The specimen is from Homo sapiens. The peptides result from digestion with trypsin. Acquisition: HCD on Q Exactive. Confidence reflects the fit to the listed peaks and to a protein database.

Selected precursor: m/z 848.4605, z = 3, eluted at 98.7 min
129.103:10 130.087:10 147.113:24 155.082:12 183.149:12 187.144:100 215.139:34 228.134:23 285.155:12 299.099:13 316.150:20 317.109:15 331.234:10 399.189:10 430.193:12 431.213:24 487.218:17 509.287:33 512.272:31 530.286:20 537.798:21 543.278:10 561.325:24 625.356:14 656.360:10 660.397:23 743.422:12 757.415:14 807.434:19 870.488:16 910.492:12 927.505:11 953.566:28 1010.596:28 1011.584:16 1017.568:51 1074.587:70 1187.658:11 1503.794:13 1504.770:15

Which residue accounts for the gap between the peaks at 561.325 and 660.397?
It works out to 99.072, which fits valine (V) (residue mass 99.068).

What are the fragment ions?
147.113 [y1], 331.234 [y3], 561.325 [y5], 660.397 [y6], 807.434 [y7], 1017.568 [y9], 509.287 [y9²⁺], 1074.587 [y10], 537.798 [y10²⁺], 1187.658 [y11], 1503.794 [y15], 215.139 [b2], 431.213 [b4], 530.286 [b5], 757.415 [b7], 870.488 [b8], 927.505 [b9], 129.103 [y1-H2O], 130.087 [y1-NH3], 953.566 [y9-CH4SO], 1010.596 [y10-CH4SO], 512.272 [b5-H2O], 625.356 [b6-H2O], 910.492 [b9-NH3], 187.144 [a2], 155.082 [int(GP)], 228.134 [int(IN)], 285.155 [int(NIG)], 316.150 [int(TDV)], 317.109 [int(GGSD)]

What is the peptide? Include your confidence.
TITDVINIGIGGSDLGPLM(ox)VTEALK
Confidence in the match: very high

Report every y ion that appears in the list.
y1, y3, y5, y6, y7, y9, y10, y11 and y15.

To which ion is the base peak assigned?
Ion: a2. m/z: 187.144. Corresponds to the first 2 residues (TI), charge 1+, minus CO.

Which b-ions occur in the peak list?
b2, b4, b5, b7, b8 and b9.